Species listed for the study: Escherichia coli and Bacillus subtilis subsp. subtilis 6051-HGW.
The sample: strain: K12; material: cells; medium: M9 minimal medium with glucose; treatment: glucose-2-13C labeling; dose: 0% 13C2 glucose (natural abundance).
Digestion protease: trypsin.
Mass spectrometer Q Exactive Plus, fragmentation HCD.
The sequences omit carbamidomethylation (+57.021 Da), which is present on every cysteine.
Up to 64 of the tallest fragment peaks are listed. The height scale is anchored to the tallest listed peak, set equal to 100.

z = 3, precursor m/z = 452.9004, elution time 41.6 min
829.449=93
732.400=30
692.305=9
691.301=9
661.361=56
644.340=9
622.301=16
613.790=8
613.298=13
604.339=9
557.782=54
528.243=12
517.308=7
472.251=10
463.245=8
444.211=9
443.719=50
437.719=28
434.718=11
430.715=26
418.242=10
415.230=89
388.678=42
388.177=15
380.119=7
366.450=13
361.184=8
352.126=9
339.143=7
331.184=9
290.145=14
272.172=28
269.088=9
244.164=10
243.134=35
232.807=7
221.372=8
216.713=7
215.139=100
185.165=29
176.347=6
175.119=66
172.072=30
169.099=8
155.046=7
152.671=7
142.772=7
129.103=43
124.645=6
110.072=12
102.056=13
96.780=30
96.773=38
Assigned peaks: y1 +R 175.119 | y2 +D 290.145 | y3 +K 418.242 | y4 +V 517.308 | y5 +S 604.339 | y6 +G 661.361 | y6^2 331.184 | y7 +A 732.400 | y8 +P 829.449 | y8^2 415.230 | y9^2 +N 472.251 | y11^2 +GN 557.782 | y12^2 +E 622.301 | b2 +LE 243.134 | b5 +GNN 528.243 | y6-NH3 644.340 | y9-H2O^2 463.245 | y12-H2O^2 613.298 | y12-NH3^2 613.790 | a2 215.139 | internal PA 169.099 | internal GN 172.072 | imm E 102.056
Best hit: LEGNNPAGSVKDR 0.99
Mods: none
Mass error: +0.0 ppm
Bonds covered: 11 of 12
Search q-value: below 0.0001
Species: Escherichia coli
Observed mass: 1355.679 Da
Residues the ladder does not order: G3-N4